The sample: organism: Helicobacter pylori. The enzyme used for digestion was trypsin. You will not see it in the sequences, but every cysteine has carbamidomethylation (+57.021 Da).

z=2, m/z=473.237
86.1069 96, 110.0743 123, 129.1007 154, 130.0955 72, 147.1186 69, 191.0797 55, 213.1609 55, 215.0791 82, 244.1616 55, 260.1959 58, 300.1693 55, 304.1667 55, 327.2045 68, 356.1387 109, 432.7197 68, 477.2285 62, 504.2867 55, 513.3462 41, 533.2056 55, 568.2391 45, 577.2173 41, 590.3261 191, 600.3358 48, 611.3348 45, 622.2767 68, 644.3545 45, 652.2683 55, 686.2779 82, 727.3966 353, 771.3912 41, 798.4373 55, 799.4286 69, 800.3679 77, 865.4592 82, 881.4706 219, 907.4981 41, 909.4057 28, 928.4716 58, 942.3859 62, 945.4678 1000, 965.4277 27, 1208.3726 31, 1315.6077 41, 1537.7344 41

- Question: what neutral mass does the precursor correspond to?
  944.459 Da. Working: subtract the proton mass 1.00728 from the m/z, then multiply by 2.

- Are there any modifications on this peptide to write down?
  Yes, the following: oxidation on M1.

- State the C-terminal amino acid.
  Lysine, written K.

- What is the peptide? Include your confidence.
  M[+15.9949]AHLCGIK
Confidence in the match: fairly high, 95%

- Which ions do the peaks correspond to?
  260.1959 → y2
590.3261 → y5
727.3966 → y6
798.4373 → y7
356.1387 → b3
686.2779 → b6
622.2767 → b6-CH4SO
945.4678 → precursor

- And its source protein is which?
  Cyclic dehypoxanthine futalosine synthase (mqnC, A0A438PUC9, Helicobacter pylori), residues 219 to 226 (shared; other genes: 3).